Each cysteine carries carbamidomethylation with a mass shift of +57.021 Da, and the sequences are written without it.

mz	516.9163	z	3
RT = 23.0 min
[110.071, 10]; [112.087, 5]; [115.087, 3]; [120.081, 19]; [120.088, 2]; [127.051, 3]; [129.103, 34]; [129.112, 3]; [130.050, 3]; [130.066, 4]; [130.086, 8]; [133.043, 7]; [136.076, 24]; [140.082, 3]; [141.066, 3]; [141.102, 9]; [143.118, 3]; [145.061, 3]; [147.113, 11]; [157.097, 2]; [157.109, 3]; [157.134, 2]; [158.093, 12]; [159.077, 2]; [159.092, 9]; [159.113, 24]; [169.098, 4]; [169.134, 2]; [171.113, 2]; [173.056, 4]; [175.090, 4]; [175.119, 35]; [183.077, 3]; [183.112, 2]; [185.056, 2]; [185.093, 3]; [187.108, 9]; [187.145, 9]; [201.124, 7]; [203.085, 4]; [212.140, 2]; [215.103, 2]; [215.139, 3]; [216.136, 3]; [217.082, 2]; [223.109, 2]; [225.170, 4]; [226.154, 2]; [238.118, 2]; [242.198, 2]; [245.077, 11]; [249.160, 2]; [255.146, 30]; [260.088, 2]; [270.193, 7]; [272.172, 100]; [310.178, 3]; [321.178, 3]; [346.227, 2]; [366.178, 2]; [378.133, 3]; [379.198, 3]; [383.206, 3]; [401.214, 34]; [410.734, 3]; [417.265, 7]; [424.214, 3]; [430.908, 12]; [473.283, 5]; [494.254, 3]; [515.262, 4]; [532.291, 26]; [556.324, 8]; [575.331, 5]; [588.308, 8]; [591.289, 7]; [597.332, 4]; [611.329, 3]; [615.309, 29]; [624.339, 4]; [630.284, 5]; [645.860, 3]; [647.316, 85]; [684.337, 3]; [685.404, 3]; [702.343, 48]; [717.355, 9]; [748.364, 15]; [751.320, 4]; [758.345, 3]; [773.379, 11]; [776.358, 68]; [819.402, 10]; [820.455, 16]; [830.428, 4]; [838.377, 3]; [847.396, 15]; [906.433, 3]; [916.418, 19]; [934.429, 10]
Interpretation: RLFDDEASVDEPR (0.99)
Mods: none
Calculated mass: 1547.7216 Da
Mass error: +3.5 ppm
Cleavages seen: 10 of 12
Observed mass: 1547.727 Da
Marked peaks:
272.172,y2
647.316,b5
776.358,b6
702.343,y6
175.119,y1
401.214,y3
255.146,y2-NH3
615.309,y5
532.291,b4
159.113,internal-SV-CO
916.418,b8-H2O
120.081,imm F
748.364,a6
847.396,b7
158.093,y1-NH3
773.379,y7
245.077,internal-DE
819.402,a7
934.429,b8
187.108,internal-SV
270.193,b2
417.265,b3
112.087,imm R-NH3
630.284,b5-NH3
169.098,internal-SV-H2O
515.262,b4-NH3
157.109,y1-H2O
758.345,b6-H2O
906.433,a8
383.206,y3-H2O
378.133,internal-FDD
141.066,internal-AS-H2O
684.337,y6-H2O
129.112,a1
242.198,a2
159.077,internal-AS
215.103,internal-VD
217.082,internal-DE-CO

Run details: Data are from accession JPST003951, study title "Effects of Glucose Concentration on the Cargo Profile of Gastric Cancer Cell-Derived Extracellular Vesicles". The sample was sourced from Mus musculus. Sample details: strain: GAN-KP gastric cancer cells; material: extracellular vesicles from conditioned medium. The peptides result from digestion with trypsin. MS/MS acquired on Q Exactive.